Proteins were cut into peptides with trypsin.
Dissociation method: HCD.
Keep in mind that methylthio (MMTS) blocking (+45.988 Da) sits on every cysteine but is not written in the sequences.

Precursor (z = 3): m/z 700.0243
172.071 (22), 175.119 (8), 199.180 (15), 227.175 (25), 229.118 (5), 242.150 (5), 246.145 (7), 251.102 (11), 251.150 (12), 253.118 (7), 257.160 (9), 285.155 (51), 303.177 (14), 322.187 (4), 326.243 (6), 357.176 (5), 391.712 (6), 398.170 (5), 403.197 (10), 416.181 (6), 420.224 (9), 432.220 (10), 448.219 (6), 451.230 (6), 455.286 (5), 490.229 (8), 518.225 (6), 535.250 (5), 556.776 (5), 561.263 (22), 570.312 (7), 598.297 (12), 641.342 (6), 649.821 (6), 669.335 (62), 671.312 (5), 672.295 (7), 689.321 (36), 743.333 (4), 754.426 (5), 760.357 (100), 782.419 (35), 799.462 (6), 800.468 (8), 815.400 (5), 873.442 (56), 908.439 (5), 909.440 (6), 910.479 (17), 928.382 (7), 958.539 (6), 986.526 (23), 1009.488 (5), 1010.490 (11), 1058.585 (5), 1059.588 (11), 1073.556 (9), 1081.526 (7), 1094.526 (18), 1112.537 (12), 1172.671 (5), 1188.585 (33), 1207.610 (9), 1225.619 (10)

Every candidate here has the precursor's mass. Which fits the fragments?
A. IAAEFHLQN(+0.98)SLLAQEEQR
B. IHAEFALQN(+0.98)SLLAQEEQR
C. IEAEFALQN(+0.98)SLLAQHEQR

B, which is IHAEFALQN(+0.98)SLLAQEEQR. Matched b and y ions stand at 17 for A, 21 for B and 3 for C.

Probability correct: 99%
Peak assignments: 175.119 y1; 199.180 int(LL-CO); 227.175 int(LL); 242.150 int(LQ); 251.150 b2; 303.177 y2; 322.187 b3; 357.176 int(LQN(+0.98)); 391.712 b7++; 432.220 y3; 451.230 b4; 556.776 b10++; 561.263 y4; 598.297 b5; 641.342 a6; 649.821 y11-H2O++; 669.335 b6; 671.312 y5-H2O; 672.295 y5-NH3; 689.321 y5; 743.333 y6-NH3; 754.426 a7; 760.357 y6; 782.419 b7; 873.442 y7; 910.479 b8; 986.526 y8; 1073.556 y9; 1094.526 b10-H2O; 1112.537 b10; 1188.585 y10; 1207.610 b11-H2O; 1225.619 b11